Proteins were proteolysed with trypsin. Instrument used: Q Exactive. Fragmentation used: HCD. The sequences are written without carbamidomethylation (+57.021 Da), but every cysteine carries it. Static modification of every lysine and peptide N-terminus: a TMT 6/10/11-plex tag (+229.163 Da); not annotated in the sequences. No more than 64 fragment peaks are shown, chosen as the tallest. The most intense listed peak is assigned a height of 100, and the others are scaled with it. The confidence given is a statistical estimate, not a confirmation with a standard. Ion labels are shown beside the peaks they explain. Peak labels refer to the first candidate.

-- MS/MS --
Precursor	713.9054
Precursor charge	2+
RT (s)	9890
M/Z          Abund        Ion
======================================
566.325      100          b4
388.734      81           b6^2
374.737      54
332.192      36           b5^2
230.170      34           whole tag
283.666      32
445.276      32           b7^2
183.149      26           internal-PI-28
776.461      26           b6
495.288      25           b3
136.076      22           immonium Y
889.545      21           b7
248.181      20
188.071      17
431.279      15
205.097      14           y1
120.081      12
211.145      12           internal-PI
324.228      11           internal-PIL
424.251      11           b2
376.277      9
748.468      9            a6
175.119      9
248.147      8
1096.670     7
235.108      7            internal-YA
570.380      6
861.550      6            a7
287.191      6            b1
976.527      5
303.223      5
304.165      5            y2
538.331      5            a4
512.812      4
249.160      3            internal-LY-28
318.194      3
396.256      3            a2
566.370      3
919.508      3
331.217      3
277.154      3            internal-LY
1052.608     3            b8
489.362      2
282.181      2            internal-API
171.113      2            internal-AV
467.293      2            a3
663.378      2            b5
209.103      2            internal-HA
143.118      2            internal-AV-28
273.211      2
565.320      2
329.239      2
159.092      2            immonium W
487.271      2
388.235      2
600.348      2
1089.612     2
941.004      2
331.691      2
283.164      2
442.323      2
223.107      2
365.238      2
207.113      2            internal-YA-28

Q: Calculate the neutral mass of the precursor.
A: 1425.796 Da, obtained as 2 × (m/z − 1.00728).

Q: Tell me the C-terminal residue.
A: W, tryptophan.

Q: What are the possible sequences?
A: GHAAPILYAVW (0.99)

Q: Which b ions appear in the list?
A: b1, b2, b3, b4, b5, b6, b7 and b8.

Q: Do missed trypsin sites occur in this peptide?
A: It has none.